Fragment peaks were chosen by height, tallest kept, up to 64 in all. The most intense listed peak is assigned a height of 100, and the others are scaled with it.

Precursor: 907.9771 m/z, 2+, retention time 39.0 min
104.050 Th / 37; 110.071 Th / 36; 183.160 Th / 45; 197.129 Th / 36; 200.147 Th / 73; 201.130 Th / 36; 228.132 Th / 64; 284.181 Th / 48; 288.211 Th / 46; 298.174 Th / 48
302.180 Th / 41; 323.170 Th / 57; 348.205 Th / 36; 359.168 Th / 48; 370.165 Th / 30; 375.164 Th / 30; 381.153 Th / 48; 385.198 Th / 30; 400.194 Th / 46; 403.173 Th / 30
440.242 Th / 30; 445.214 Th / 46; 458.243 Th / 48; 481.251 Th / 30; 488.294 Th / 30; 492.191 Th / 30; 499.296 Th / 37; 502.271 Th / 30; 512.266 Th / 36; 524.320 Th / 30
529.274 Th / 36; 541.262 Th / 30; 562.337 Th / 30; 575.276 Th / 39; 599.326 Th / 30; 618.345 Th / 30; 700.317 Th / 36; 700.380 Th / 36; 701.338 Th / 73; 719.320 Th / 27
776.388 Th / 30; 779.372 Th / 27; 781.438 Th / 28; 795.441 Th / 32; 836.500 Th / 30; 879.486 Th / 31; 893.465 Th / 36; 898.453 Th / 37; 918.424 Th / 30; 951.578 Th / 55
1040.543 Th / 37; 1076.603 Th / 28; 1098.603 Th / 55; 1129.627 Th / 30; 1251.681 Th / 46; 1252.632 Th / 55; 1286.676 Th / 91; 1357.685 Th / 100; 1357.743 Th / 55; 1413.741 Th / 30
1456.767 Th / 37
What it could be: {"NLMVASTSADLFSFLAK": 0.90}
PTMs: none
Calculated mass: 1813.9284 Da
Precursor error: +6.2 ppm
Assignments: 1098.603 [y10]; 1286.676 [y12]; 1357.685 [y13]; 1456.767 [y14]; 228.132 [b2]; 359.168 [b3]; 458.243 [b4]; 529.274 [b5]; 700.317 [b7-NH3]; 104.050 [imm. M]

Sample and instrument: Enzyme used for proteolysis: trypsin.